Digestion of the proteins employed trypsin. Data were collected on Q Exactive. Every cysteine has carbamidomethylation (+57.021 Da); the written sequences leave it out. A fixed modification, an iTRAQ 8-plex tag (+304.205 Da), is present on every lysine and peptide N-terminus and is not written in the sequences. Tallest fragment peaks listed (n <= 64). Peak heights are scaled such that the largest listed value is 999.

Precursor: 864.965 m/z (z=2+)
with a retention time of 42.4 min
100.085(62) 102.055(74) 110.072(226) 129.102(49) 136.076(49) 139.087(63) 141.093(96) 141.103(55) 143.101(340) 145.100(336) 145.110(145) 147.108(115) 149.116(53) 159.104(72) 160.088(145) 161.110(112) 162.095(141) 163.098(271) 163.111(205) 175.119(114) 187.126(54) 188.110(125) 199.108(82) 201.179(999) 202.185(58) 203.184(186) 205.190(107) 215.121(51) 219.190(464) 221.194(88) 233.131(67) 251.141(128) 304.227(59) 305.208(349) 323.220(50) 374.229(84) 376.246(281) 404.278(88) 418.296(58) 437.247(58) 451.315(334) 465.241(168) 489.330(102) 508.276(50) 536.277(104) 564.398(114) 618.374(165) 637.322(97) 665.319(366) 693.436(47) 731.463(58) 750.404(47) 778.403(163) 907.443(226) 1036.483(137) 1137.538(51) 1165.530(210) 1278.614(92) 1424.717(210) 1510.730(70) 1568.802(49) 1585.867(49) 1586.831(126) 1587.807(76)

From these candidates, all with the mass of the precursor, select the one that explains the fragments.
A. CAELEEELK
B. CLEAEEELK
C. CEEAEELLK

A
Series b and y, matched ions: 11 for A, 9 for B and 5 for C.

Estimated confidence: confident
Identified fragments:
  665.319 b(3)
  451.315 y(1)
  907.443 b(5)
  1165.530 b(7)
  465.241 b(1)
  778.403 b(4)
  1036.483 b(6)
  564.398 y(2)
  536.277 b(2)
  637.322 a(3)
  1278.614 b(8)
  102.055 E immonium
  437.247 a(1)
  1137.538 a(7)
  508.276 a(2)
  693.436 y(3)
  750.404 a(4)